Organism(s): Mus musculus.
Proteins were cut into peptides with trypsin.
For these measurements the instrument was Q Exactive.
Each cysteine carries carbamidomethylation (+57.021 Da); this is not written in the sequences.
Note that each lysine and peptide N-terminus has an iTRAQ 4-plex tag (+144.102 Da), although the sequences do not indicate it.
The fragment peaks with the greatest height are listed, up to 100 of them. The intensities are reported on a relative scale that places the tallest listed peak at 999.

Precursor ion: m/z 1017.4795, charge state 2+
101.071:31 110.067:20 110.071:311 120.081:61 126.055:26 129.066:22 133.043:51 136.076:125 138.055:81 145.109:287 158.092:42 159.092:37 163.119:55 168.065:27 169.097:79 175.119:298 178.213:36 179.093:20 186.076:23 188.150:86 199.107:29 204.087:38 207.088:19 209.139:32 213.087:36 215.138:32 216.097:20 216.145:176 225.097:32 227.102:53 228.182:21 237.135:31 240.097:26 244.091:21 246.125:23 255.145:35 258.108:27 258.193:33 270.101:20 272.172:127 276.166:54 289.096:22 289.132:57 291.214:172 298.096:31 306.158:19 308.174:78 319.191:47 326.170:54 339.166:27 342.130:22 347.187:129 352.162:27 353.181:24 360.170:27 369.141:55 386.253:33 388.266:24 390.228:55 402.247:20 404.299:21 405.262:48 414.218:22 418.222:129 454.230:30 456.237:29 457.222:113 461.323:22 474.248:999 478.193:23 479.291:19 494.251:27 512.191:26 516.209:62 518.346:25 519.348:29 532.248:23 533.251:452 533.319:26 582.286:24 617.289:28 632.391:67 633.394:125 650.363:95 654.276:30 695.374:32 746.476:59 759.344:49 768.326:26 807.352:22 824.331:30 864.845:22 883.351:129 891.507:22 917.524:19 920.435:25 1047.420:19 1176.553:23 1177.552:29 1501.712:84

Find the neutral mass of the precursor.
In daltons, 2032.944, from (m/z − 1.00728) × 2.

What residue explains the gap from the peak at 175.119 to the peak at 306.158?
gap=131.039; residue=methionine (M); residue mass=131.040

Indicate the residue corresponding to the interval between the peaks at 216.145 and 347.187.
The difference is 131.042, which corresponds to methionine (M), residue mass 131.040.

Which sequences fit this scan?
AMADPEVQQIMSDPAMR [near certain, 99%]

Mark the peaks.
Q immonium (101.071), cleaved tag (145.109), y1-17 (158.092), internal PA (169.097), y1 (175.119), a1 (188.150), internal PE-28 (199.107), internal DP (213.087), b1 (216.145), internal PE (227.102), y2-17 (289.132), y2 (306.158), a2 (319.191), internal PEV (326.170), internal DPE (342.130), b2 (347.187), y3-17 (360.170), a3 (390.228), b3 (418.222), internal PEVQ (454.230), y4-18 (456.237), y4-17 (457.222), y4 (474.248), b4 (533.251), internal PEVQQ (582.286), internal PEVQQI (695.374), b6 (759.344), y7 (807.352), y8 (920.435), y10 (1176.553), y10 13C (1177.552), y13 (1501.712)

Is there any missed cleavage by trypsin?
None present.